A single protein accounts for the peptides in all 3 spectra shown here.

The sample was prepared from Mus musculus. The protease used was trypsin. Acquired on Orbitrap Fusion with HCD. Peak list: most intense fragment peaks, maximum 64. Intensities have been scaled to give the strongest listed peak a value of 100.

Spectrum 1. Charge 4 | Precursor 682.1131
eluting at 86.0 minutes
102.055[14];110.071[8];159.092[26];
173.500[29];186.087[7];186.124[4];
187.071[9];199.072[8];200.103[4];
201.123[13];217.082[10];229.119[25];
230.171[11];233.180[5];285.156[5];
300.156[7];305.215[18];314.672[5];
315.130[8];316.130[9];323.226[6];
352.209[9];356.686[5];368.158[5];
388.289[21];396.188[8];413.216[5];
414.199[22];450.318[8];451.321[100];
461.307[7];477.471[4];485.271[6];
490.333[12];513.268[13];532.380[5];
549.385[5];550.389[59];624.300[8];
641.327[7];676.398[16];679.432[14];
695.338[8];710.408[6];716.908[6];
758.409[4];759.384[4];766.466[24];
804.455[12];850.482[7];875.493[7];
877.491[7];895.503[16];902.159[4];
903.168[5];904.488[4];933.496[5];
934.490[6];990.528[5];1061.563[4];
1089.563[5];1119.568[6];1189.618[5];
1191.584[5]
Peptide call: VEANVQAGAGEGK[TMTpro]WEESEVK[TMTpro], 99%
Fragment annotation:
102.055[14] (E immonium);110.071[8] (n/a);159.092[26] (W immonium);
173.500[29] (n/a);186.087[7] (int. AN);186.124[4] (n/a);
187.071[9] (int. GE);199.072[8] (int. ES-18);200.103[4] (int. QA);
201.123[13] (a2);217.082[10] (int. ES);229.119[25] (b2);
230.171[11] (n/a);233.180[5] (n/a);285.156[5] (int. ANV);
300.156[7] (b3);305.215[18] (whole tag);314.672[5] (n/a);
315.130[8] (int. EAN);316.130[9] (int. WE);323.226[6] (n/a);
352.209[9] (n/a);356.686[5] (n/a);368.158[5] (n/a);
388.289[21] (n/a);396.188[8] (b4-18);413.216[5] (int. ANVQ);
414.199[22] (b4);450.318[8] (n/a);451.321[100] (y1);
461.307[7] (n/a);477.471[4] (n/a);485.271[6] (a5);
490.333[12] (int. GK[TMTpro]);513.268[13] (b5);532.380[5] (y2-18);
549.385[5] (n/a);550.389[59] (y2);624.300[8] (b6-17);
641.327[7] (b6);676.398[16] (int. GEGK[TMTpro]);679.432[14] (y3);
695.338[8] (b7-17);710.408[6] (n/a);716.908[6] (n/a);
758.409[4] (b13^2+);759.384[4] (n/a);766.466[24] (y4);
804.455[12] (n/a);850.482[7] (y9^2+);875.493[7] (n/a);
877.491[7] (y5-18);895.503[16] (y5);902.159[4] (n/a);
903.168[5] (n/a);904.488[4] (n/a);933.496[5] (n/a);
934.490[6] (n/a);990.528[5] (n/a);1061.563[4] (n/a);
1089.563[5] (n/a);1119.568[6] (n/a);1189.618[5] (n/a);
1191.584[5] (n/a)

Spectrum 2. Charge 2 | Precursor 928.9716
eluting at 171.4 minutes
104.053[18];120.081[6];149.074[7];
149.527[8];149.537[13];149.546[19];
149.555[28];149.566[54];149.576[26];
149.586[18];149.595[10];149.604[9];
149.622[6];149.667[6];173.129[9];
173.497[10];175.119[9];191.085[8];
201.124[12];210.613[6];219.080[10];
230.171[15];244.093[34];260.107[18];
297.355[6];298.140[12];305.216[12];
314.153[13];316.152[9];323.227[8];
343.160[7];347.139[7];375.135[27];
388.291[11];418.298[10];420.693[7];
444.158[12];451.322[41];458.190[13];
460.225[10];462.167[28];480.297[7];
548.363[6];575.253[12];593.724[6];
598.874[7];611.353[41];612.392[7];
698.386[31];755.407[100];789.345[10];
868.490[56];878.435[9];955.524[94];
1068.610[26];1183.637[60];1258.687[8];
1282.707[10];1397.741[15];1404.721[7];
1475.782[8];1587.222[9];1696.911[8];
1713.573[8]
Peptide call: ISMQDVDLSLGSC[Carbamidomethyl]K[TMTpro], 99%
Fragment annotation:
104.053[18] (M immonium);120.081[6] (n/a);149.074[7] (n/a);
149.527[8] (n/a);149.537[13] (n/a);149.546[19] (n/a);
149.555[28] (n/a);149.566[54] (n/a);149.576[26] (n/a);
149.586[18] (n/a);149.595[10] (n/a);149.604[9] (n/a);
149.622[6] (n/a);149.667[6] (n/a);173.129[9] (a2);
173.497[10] (n/a);175.119[9] (n/a);191.085[8] (int. SM-28);
201.124[12] (b2);210.613[6] (n/a);219.080[10] (int. SM);
230.171[15] (n/a);244.093[34] (int. QD);260.107[18] (int. MQ);
297.355[6] (n/a);298.140[12] (int. DLS-18);305.216[12] (whole tag);
314.153[13] (b3-18);316.152[9] (int. DLS);323.227[8] (n/a);
343.160[7] (n/a);347.139[7] (int. SMQ);375.135[27] (int. MQD);
388.291[11] (n/a);418.298[10] (n/a);420.693[7] (n/a);
444.158[12] (n/a);451.322[41] (y1);458.190[13] (int. QDVD);
460.225[10] (b4);462.167[28] (int. SMQD);480.297[7] (n/a);
548.363[6] (n/a);575.253[12] (b5);593.724[6] (n/a);
598.874[7] (n/a);611.353[41] (y2);612.392[7] (n/a);
698.386[31] (y3);755.407[100] (y4);789.345[10] (b7);
868.490[56] (y5);878.435[9] (n/a);955.524[94] (y6);
1068.610[26] (y7);1183.637[60] (y8);1258.687[8] (n/a);
1282.707[10] (y9);1397.741[15] (y10);1404.721[7] (n/a);
1475.782[8] (n/a);1587.222[9] (n/a);1696.911[8] (n/a);
1713.573[8] (n/a)

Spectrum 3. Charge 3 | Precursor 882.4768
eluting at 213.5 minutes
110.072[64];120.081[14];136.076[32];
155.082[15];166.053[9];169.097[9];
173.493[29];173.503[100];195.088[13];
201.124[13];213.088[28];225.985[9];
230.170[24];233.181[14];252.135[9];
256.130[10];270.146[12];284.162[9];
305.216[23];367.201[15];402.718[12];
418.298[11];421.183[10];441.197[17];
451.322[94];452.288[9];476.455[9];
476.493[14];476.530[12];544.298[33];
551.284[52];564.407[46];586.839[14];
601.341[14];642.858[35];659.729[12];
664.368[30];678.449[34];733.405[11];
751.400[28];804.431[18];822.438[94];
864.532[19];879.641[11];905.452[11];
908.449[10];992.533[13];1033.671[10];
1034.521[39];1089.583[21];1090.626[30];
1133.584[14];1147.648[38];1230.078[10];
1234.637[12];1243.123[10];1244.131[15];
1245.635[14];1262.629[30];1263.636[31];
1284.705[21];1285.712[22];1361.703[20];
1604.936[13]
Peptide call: [TMTpro]-MDISAPDVEVHGPEWNLK[TMTpro], 90%
Fragment annotation:
110.072[64] (H immonium);120.081[14] (n/a);136.076[32] (n/a);
155.082[15] (int. GP);166.053[9] (n/a);169.097[9] (int. AP);
173.493[29] (n/a);173.503[100] (n/a);195.088[13] (int. HG);
201.124[13] (int. IS);213.088[28] (int. PD);225.985[9] (n/a);
230.170[24] (n/a);233.181[14] (n/a);252.135[9] (n/a);
256.130[10] (int. SAP);270.146[12] (n/a);284.162[9] (n/a);
305.216[23] (whole tag);367.201[15] (n/a);402.718[12] (n/a);
418.298[11] (n/a);421.183[10] (int. HGPE);441.197[17] (int. PDVE);
451.322[94] (y1);452.288[9] (n/a);476.455[9] (n/a);
476.493[14] (n/a);476.530[12] (n/a);544.298[33] (n/a);
551.284[52] (b2);564.407[46] (y2);586.839[14] (n/a);
601.341[14] (n/a);642.858[35] (y8^2+);659.729[12] (n/a);
664.368[30] (b3);678.449[34] (y3);733.405[11] (n/a);
751.400[28] (b4);804.431[18] (b5-18);822.438[94] (b5);
864.532[19] (y4);879.641[11] (n/a);905.452[11] (n/a);
908.449[10] (n/a);992.533[13] (n/a);1033.671[10] (n/a);
1034.521[39] (b7);1089.583[21] (n/a);1090.626[30] (y6);
1133.584[14] (b8);1147.648[38] (y7);1230.078[10] (n/a);
1234.637[12] (a9);1243.123[10] (n/a);1244.131[15] (n/a);
1245.635[14] (n/a);1262.629[30] (b9);1263.636[31] (b9 M+1);
1284.705[21] (y8);1285.712[22] (y8 M+1);1361.703[20] (b10);
1604.936[13] (n/a)

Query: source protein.
AHNAK nucleoprotein (Ahnak, E9Q616).